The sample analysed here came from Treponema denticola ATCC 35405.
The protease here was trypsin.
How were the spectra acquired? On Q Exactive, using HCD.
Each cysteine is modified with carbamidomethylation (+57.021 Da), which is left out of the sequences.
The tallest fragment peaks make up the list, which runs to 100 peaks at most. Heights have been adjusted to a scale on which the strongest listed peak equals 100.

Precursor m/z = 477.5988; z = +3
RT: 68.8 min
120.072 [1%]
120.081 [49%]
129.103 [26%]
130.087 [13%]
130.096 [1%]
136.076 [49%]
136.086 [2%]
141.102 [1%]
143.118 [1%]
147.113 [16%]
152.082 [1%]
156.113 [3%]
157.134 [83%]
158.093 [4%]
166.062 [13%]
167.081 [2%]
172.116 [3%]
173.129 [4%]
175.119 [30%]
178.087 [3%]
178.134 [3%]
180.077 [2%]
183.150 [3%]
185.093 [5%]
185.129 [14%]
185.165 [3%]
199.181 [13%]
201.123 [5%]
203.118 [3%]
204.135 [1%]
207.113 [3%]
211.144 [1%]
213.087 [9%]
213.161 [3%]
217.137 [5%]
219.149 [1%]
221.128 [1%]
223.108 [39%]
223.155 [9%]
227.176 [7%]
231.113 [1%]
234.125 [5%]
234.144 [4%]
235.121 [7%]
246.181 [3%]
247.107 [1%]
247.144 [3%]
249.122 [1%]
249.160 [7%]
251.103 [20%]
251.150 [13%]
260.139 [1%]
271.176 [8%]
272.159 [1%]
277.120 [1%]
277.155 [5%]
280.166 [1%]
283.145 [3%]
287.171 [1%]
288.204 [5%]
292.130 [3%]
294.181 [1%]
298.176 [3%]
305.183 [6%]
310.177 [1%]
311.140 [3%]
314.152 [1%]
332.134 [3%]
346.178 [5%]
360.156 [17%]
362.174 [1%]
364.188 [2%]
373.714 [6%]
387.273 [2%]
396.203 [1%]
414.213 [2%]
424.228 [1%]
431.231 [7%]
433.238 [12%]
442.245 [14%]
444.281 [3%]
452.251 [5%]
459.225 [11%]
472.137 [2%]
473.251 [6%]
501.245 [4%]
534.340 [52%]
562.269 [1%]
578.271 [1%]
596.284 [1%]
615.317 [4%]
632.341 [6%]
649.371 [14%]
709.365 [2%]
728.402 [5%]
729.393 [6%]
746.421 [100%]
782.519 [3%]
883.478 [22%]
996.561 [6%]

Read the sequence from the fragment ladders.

Precursor m/z = 477.5988, charge = 3+, neutral mass = 1429.775 Da.

y series read C-terminus first; origin at water plus a proton (19.018):
y1 175.119: +156.101 = R
y2 288.204: +113.085 = L/I
y3 387.273: +99.069 = V
y4 534.340: +147.067 = F
y5 649.371: +115.031 = D
y6 746.421: +97.050 = P
y7 883.478: +137.057 = H
y8 996.561: +113.083 = L/I
Step from the final y ion to the whole peptide (MH+): 434.22 = an unread stretch

Reading from the N-terminal end, the b series starts at a proton (1.007):
b2 185.129: +184.122 = possibly A + L/I
b3 272.159: +87.030 = S

Given the precursor mass, the b ion at 272.159 and the y ion at 996.561 break bonds that are 163.07 apart: Y

Combined: [gap 184.122]SYLHPDFVLR. These steps give only the mass of each gap. L is written for L/I.

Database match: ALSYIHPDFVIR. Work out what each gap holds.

Gap 184.122 -> AL (184.121)
Whole peptide: calculated 1429.772 Da, measured 1429.775.

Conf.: very strong, 99%
Annotated peaks:
  746.421 y6
  157.134 a2
  534.340 y4
  136.076 Imm-Y
  120.081 Imm-F
  223.108 int(SY-CO)
  175.119 y1
  883.478 y7
  251.103 int(SY)
  360.156 int(PDF)
  185.129 b2
  442.245 y7²⁺
  649.371 y5
  251.150 int(IH)
  433.238 y7-H2O²⁺
  459.225 int(PDFV)
  223.155 int(IH-CO)
  213.087 int(PD)
  271.176 y2-NH3
  249.160 int(YI-CO)
  235.121 int(HP)
  729.393 y6-NH3
  996.561 y8
  632.341 y5-NH3
  373.714 y6²⁺
  185.093 int(PD-CO)
  288.204 y2
  277.155 int(YI)
  201.123 int(LS)
  346.178 int(LSY-H2O)
  501.245 int(SYIH)
  615.317 y10-NH3²⁺
  158.093 y1-NH3
  173.129 int(LS-CO)
  247.144 int(FV)
  213.161 int(VI)
  185.165 int(VI-CO)
  414.213 int(YIH)
  364.188 int(LSY)
  387.273 y3
  219.149 int(FV-CO)
  362.174 int(DFV)
  272.159 b3